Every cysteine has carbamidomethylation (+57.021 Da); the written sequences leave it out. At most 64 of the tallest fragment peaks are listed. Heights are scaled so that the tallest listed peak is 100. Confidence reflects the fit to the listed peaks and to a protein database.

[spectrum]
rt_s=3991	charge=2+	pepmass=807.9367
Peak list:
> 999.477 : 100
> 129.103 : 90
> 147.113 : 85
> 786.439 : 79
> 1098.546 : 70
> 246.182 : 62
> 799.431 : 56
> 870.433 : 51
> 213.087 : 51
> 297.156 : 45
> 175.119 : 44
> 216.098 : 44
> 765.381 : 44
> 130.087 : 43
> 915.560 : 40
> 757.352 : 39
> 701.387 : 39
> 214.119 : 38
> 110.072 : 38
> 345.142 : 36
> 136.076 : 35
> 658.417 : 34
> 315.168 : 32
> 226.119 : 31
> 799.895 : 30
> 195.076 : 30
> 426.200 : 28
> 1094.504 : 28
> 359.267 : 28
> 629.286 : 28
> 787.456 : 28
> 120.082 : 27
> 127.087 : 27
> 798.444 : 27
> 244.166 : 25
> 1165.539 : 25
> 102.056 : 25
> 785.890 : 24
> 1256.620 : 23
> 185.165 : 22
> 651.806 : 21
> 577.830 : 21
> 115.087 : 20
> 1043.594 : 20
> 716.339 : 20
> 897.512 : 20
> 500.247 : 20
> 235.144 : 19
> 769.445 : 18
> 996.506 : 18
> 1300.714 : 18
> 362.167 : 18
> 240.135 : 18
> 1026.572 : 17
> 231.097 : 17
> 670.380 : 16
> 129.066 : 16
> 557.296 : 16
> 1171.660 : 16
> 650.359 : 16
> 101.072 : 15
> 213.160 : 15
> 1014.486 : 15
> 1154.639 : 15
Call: [Carbamyl]-GITEQQKEGLEIVK, 80%
Neutral mass: 1613.859 Da
Fragment annotation: y1 (147.113) | y2 (246.182) | y3 (359.267) | y6 (658.417) | y7 (787.456) | y8 (915.560) | y10 (1171.660) | y11 (1300.714) | y12^2 (701.387) | b2 (214.119) | b3 (315.168) | b9 (1014.486) | b11 (1256.620) | y1-H2O (129.103) | y1-NH3 (130.087) | y7-H2O (769.445) | y9-NH3 (1026.572) | y10-NH3 (1154.639) | y10-NH3^2 (577.830) | b3-H2O (297.156) | b4-H2O (426.200) | p-NH3^2 (799.431) | imm(Q) (101.072) | imm(E) (102.056)

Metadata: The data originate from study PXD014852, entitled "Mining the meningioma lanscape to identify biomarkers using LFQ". Sample species: Homo sapiens. Snap-frozen tissue washed in PBS, lysed in 8 M urea with sonication, trypsin digested, C18 cleanup; 1 µg peptides on nano-LC Q Exactive, 240 min gradient, label-free DDA. Conditions of this sample: material: brain tumor tissue; clinical group: meningioma. Peptides were produced with trypsin as the protease. Peptides were fragmented with HCD and the spectra were recorded on Q Exactive.